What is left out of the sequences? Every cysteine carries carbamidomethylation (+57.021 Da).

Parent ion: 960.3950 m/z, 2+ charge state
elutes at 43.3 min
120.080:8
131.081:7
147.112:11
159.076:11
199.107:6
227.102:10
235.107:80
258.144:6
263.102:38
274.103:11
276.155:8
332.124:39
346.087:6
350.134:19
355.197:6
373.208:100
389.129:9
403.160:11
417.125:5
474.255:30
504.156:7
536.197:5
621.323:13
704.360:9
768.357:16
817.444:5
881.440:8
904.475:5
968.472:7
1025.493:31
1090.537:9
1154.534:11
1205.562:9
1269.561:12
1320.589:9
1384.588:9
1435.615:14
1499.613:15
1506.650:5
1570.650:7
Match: DFSADDDEGSLM(ox)FTPEK, probability 99%
Modified residues: oxidation on M12
Precursor error: -1.3 ppm
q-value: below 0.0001
Measured neutral mass: 1918.775 Da
Peak assignments: y(3) (373.208), a(2) (235.107), b(3)-H2O (332.124), b(2) (263.102), y(9) (1025.493), y(4) (474.255), b(3) (350.134), y(6) (768.357), y(13) (1499.613), y(13)-CH4SO (1435.615), y(5) (621.323), y(11) (1269.561), y(1) (147.112), int SAD (274.103), int SA (159.076), y(10) (1154.534), b(4)-H2O (403.160), int PE (227.102), y(12) (1384.588), y(6)-CH4SO (704.360), int SADD (389.129), y(10)-CH4SO (1090.537), y(12)-CH4SO (1320.589), y(11)-CH4SO (1205.562), imm F (120.080), y(2) (276.155), y(7) (881.440), int SA-CO (131.081), y(8) (968.472), y(14) (1570.650), int DDD (346.087), int TP (199.107), y(2)-H2O (258.144), y(3)-H2O (355.197), int ADDD (417.125), y(14)-CH4SO (1506.650), y(7)-CH4SO (817.444), b(5) (536.197), y(8)-CH4SO (904.475)

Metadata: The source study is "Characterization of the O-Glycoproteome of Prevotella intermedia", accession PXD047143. In terms of species, the sample is from Prevotella intermedia ATCC 25611 = DSM 20706. Sample conditions: strain: ATCC 25611. Proteolytic enzyme: trypsin. The mass spectrometer used for acquisition was Orbitrap Fusion Lumos.